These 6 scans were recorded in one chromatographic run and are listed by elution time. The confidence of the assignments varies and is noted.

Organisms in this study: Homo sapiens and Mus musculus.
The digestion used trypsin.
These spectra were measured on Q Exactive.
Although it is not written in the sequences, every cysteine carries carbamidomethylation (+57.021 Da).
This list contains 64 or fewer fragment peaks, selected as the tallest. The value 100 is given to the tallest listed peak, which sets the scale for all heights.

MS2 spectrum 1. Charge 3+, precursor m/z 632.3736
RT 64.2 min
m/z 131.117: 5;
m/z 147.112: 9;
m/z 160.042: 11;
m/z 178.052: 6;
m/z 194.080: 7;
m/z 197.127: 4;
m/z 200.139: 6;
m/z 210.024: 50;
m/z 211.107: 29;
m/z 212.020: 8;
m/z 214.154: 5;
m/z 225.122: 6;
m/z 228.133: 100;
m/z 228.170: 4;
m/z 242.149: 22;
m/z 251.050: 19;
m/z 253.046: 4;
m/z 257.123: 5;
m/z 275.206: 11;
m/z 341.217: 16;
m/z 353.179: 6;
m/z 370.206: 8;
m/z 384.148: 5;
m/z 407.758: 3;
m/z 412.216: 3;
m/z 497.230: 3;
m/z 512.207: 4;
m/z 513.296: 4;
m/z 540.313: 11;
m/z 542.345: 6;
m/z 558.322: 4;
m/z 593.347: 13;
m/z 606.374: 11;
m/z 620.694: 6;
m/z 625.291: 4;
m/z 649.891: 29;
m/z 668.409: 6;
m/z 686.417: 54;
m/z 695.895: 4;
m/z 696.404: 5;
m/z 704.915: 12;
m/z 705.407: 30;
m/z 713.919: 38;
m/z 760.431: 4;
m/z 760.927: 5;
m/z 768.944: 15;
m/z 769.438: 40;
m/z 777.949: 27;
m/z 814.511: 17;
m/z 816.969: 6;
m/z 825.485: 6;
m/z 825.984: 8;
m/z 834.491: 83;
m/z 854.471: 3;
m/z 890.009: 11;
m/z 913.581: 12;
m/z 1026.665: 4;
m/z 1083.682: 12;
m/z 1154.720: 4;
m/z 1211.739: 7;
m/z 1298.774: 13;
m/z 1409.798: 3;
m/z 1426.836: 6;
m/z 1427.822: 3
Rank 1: no reliable match

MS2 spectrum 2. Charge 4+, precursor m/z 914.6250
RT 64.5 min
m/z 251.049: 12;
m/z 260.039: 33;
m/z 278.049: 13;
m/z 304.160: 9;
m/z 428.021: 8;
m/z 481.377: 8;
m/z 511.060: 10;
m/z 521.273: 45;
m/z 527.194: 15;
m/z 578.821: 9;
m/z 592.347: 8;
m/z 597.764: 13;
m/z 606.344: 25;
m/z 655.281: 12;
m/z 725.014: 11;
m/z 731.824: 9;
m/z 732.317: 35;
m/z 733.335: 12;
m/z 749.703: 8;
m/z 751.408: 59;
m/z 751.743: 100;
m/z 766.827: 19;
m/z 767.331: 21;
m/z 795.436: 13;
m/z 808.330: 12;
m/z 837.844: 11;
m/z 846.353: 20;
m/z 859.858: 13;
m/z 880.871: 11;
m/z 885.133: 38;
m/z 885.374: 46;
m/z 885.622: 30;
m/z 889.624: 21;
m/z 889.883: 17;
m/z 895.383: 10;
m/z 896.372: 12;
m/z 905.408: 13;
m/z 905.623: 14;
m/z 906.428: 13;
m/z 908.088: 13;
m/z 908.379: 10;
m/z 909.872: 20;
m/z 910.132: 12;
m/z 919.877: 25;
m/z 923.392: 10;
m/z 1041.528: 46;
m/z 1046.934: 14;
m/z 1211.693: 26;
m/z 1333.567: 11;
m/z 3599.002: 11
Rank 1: unassigned

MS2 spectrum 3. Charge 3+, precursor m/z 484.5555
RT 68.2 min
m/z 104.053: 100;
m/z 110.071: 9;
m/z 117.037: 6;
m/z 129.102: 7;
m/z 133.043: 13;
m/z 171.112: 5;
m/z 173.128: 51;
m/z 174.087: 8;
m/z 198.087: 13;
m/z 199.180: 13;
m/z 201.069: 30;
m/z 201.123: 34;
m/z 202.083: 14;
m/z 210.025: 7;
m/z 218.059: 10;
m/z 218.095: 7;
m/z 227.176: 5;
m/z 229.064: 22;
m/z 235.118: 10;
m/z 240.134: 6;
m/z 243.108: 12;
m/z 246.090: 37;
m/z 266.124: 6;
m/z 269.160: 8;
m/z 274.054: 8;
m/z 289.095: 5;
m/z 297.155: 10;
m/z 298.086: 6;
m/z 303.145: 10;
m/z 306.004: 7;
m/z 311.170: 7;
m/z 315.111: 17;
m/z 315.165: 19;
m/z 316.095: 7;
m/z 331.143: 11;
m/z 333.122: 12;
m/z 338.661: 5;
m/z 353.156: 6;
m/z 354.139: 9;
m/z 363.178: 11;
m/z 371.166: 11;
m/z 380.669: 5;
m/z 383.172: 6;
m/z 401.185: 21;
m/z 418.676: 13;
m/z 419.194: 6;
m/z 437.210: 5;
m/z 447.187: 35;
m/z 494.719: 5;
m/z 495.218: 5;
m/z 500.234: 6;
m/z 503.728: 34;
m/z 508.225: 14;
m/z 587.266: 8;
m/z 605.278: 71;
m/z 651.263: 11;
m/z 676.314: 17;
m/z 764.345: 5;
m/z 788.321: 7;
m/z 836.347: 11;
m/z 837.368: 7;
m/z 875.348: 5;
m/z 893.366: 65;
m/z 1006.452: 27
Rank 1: no reliable match

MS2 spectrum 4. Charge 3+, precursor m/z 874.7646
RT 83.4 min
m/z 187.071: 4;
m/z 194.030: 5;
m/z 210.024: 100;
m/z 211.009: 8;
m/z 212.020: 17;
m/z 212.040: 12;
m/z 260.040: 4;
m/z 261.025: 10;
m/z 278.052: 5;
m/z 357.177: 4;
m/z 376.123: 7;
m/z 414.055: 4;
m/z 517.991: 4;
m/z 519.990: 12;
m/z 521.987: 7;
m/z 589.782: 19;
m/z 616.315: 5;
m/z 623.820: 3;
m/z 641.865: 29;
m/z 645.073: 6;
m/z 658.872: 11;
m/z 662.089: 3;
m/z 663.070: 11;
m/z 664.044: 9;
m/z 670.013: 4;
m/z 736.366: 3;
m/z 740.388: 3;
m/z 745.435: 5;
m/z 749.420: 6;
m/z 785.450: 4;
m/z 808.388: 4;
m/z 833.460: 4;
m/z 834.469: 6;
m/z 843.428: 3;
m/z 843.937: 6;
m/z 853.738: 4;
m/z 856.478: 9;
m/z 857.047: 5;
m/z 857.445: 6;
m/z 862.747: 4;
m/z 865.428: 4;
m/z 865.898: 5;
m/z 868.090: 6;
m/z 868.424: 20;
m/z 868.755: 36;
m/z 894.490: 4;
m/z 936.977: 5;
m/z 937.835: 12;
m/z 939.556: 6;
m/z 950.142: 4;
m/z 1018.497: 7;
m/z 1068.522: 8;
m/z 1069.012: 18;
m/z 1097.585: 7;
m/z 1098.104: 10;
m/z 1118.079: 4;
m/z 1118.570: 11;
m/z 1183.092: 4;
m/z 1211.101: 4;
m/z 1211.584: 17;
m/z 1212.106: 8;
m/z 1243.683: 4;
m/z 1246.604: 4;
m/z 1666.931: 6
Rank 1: unknown

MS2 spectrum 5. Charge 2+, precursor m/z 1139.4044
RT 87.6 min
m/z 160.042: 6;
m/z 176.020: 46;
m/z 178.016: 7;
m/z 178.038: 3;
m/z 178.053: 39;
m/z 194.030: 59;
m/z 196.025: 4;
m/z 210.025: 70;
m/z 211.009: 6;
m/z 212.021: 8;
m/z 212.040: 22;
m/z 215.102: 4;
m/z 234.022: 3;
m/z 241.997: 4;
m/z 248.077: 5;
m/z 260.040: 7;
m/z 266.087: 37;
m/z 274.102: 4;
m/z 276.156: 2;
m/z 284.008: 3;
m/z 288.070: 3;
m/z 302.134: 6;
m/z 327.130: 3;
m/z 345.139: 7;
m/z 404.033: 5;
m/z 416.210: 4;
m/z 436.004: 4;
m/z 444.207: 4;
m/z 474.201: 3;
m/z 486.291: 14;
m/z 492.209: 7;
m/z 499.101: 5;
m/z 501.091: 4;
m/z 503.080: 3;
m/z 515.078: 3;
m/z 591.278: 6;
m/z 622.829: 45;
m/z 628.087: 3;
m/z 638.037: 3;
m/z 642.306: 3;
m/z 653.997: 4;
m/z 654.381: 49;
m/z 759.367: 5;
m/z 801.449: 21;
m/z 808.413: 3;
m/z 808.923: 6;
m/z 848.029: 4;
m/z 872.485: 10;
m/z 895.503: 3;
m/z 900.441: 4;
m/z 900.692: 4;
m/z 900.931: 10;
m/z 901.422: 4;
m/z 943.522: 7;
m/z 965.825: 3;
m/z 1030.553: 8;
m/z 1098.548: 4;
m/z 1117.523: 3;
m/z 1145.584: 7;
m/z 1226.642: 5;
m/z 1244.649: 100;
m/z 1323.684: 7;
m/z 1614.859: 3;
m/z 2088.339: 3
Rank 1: no peptide assigned

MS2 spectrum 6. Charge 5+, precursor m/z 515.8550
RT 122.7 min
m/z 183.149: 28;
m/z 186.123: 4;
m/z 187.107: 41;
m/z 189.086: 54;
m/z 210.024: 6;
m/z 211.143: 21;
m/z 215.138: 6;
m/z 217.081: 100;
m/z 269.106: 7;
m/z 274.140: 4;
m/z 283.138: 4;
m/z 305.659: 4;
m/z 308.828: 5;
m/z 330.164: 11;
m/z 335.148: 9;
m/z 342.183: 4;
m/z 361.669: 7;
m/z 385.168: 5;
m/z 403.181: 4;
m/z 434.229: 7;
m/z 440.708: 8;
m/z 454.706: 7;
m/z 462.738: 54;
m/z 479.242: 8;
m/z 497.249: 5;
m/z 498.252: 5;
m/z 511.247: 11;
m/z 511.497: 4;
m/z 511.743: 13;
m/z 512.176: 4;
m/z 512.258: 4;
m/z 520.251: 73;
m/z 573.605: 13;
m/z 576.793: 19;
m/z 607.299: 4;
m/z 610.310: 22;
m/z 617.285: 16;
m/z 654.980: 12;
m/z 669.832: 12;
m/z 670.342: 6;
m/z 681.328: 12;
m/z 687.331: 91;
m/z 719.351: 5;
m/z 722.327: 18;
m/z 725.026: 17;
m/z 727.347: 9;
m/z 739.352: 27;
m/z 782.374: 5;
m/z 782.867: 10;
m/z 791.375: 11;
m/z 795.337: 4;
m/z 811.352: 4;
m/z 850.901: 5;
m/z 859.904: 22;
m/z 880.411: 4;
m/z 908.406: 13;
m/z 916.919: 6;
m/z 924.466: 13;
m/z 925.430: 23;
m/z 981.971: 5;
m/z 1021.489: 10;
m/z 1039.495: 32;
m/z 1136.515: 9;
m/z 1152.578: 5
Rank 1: no peptide assigned